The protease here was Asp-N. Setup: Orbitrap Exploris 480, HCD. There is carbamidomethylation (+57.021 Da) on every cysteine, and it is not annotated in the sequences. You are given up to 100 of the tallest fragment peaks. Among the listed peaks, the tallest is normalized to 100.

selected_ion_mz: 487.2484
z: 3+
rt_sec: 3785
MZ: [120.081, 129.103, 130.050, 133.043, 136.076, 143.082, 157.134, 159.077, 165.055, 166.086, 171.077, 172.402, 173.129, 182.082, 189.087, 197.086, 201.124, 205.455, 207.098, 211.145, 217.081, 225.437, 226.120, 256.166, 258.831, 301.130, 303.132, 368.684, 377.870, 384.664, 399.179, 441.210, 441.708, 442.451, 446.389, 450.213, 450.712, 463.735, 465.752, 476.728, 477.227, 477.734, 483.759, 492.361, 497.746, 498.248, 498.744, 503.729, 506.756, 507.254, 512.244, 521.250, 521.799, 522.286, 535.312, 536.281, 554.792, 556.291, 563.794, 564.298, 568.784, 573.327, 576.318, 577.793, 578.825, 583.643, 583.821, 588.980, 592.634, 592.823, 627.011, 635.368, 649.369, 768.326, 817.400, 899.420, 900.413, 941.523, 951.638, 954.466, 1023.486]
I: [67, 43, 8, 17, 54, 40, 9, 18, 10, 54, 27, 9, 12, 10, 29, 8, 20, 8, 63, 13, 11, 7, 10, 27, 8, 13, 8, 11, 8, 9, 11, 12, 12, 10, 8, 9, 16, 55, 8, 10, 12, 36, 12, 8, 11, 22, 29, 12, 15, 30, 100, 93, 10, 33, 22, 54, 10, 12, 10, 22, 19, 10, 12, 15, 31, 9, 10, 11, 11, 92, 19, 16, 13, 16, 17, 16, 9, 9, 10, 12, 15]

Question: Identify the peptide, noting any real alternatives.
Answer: AALYHFNHSLVTS
Conf.: near certain
Other candidates: none in contention

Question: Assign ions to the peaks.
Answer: Imm-F at 120.081 | Imm-Y at 136.076 | b2 at 143.082 | y2-H2O at 189.087 | y2 at 207.098 | b3 at 256.166 | int HFN at 399.179 | b8(2+) at 477.734 | b9-H2O(2+) at 512.244 | b9(2+) at 521.250 | b5 at 556.291 | b10-H2O(2+) at 568.784 | b10(2+) at 577.793 | b7 at 817.400 | b8 at 954.466 | b9-H2O at 1023.486